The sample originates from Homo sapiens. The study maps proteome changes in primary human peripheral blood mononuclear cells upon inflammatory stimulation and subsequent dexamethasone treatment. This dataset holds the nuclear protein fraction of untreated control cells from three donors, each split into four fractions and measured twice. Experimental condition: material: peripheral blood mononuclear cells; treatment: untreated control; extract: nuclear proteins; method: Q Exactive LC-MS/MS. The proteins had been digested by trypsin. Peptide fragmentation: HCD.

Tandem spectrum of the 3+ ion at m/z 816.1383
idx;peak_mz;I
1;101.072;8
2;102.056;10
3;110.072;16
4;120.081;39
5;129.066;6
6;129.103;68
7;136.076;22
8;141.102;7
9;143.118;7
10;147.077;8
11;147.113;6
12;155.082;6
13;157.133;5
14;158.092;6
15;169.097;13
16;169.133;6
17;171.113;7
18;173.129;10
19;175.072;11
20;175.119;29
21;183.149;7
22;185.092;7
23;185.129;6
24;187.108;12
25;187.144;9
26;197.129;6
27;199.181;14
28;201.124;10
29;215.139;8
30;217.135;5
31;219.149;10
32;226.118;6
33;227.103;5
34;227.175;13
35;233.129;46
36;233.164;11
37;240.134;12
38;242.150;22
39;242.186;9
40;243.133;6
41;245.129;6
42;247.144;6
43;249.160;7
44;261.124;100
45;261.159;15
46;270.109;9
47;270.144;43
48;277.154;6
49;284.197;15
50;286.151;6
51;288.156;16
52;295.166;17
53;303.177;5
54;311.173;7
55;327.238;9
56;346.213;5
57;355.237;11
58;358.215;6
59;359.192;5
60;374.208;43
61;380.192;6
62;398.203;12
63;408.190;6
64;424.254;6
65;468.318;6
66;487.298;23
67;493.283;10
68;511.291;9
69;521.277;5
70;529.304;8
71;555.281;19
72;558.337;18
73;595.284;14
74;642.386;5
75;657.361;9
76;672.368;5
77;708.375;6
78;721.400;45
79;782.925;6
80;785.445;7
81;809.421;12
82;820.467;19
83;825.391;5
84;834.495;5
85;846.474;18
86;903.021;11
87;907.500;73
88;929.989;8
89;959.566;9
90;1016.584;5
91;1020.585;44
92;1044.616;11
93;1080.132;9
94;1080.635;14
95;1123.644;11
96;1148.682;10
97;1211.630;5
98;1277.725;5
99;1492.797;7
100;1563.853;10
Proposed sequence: SSIAGLLLKATNEKLSVYAALQR (firm)
Chemical formula: C109H188N30O33
Monoisotopic mass: 2445.3955 Da
Mass error: -1.0 ppm
Share of listed intensity explained: 42%
Bond coverage: 18 of 22
Source protein: Plectin (PLEC, Q15149)
Peak labels: 175.119 [y1]; 303.177 [y2]; 487.298 [y4]; 558.337 [y5]; 721.400 [y6]; 820.467 [y7]; 907.500 [y8]; 1020.585 [y9]; 1148.682 [y10]; 1277.725 [y11]; 1492.797 [y13]; 1563.853 [y14]; 846.474 [y15 2+]; 903.021 [y16 2+]; 959.566 [y17 2+]; 1044.616 [y19 2+]; 1080.132 [y20 2+]; 175.072 [b2]; 288.156 [b3]; 359.192 [b4]; 529.304 [b6]; 642.386 [b7]; 158.092 [y1-NH3]; 286.151 [y2-NH3]; 270.144 [b3-H2O]; 398.203 [b5-H2O]; 511.291 [b6-H2O]; 147.077 [a2]; 242.150 [int. IAG]; 284.197 [int. GLL]; 355.237 [int. IAGL]; 101.072 [imm(Q)]; 102.056 [imm(E)]; 136.076 [imm(Y)]; 1080.635 [y20 2+ M+1]